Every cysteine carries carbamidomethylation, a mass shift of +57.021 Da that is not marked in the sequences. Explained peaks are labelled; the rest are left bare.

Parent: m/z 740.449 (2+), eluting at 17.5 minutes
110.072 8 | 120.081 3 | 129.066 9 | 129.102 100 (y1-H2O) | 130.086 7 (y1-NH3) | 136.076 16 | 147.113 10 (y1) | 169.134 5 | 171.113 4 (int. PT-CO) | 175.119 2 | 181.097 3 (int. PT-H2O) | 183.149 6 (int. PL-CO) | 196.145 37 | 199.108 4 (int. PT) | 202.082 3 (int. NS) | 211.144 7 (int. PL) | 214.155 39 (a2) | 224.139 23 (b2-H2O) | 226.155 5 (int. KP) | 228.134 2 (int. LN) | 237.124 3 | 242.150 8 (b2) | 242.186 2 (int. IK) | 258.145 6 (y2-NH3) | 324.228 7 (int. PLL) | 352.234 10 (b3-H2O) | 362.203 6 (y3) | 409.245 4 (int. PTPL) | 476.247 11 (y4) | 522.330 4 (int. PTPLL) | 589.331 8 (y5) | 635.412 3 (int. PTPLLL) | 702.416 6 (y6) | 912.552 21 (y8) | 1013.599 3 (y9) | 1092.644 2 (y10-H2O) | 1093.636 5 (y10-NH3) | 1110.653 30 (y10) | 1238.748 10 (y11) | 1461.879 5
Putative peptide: QIKPTPLLLNSQK
Posterior probability: 99%
Chemical formula: C67H118N18O19
Theoretical neutral mass: 1478.8821 Da
Matched intensity: 80%
Protein match: Protein LTV1 homolog (PF3D7_0214400, O96224)
Protein positions: 516-528
Order taken from the database: Q1-I2, P6-L7, S11-Q12

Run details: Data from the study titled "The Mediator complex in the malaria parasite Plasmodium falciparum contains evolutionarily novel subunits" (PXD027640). Biological source: Plasmodium falciparum 3D7. The proteins had been digested by trypsin. MS/MS acquired on Q Exactive.